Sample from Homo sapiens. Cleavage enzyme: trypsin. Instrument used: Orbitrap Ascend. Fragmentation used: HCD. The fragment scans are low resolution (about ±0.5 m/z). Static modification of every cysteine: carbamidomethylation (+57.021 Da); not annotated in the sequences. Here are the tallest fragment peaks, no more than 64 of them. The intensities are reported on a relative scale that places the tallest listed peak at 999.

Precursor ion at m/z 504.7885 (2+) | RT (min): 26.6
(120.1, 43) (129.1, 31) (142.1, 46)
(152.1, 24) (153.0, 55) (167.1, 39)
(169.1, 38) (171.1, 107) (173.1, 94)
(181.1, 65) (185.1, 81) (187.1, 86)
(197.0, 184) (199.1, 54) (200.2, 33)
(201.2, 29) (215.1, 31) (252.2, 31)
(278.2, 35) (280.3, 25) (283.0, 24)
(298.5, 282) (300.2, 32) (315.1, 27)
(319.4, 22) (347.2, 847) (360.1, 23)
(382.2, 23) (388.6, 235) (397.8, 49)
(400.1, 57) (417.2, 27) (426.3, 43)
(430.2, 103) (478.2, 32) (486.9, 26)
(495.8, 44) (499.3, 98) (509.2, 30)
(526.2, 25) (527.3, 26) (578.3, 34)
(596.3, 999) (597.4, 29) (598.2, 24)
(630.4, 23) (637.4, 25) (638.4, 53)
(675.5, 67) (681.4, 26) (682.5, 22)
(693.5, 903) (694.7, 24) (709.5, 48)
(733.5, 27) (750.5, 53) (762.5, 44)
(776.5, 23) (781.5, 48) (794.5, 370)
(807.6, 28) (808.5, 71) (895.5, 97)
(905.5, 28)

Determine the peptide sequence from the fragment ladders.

The precursor at m/z 504.7885 with charge 2+ has a neutral mass of 1007.562 Da.

From a start of water plus a proton (19.018), the y ions read from the C-terminal end:
y? 185.1: +166.1 = a stretch of undetermined residues
y? 400.1: +215.0 = perhaps K/Q + S, or N + T (order unknown)
y? 499.3: +99.2 = V
y? 596.3: +97.0 = P
y? 693.5: +97.2 = P
y? 794.5: +101.0 = T
y? 895.5: +101.0 = T
Whole peptide (MH+) minus the last y ion: 113.1 = L/I

From these steps alone: LTTPPV[215.0][166.1]. L = Leu or Ile.

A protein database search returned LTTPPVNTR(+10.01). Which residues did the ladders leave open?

215.0: NT, 215.091 by calculation
166.1: R(+10.01), 166.109 by calculation
Its calculated mass is 1007.564 Da, and the precursor gives 1007.562.

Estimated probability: 99%
Peak assignments: y1 (185.1) | y3 (400.1) | y4 (499.3) | y5 (596.3) | y5^2+ (298.5) | y6 (693.5) | y6^2+ (347.2) | y7 (794.5) | y8 (895.5) | b2 (215.1) | y3-18 (382.2) | y5-18 (578.3) | y6-18 (675.5) | y7-18 (776.5) | y7-18^2+ (388.6) | b2-18 (197.0) | a2 (187.1) | y5 M+1 (597.4)